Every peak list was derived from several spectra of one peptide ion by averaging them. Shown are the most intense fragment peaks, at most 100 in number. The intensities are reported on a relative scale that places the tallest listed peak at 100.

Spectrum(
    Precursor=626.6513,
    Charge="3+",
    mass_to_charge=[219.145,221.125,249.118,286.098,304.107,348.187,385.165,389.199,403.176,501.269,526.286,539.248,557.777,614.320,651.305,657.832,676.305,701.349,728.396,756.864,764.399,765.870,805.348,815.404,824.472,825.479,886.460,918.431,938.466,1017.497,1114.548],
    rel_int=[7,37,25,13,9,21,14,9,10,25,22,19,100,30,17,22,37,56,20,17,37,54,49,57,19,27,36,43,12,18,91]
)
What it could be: {"TFVESSLPVIEHYNSR": 0.99}
Formula: C84H128N22O27 | Calculated mass: 1876.9319 Da | Backbone bonds with an ion: 11 of 15 | Order not fixed by the main ion series: T1-F2, Y13-R16
Fragment matches: 221.125: a2, 249.118: b2, 286.098: int ESS-H2O, 304.107: int ESS, 348.187: b3, 403.176: y6²⁺, 539.248: y4, 557.777: y9²⁺, 614.320: y10²⁺, 657.832: y11²⁺, 676.305: y5, 701.349: y12²⁺, 756.864: y13-H2O²⁺, 765.870: y13²⁺, 805.348: y6, 815.404: y14²⁺, 918.431: y7, 1017.497: y8, 1114.548: y9

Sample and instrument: Species of origin: Zea mays. MS2 fragmentation method: CID.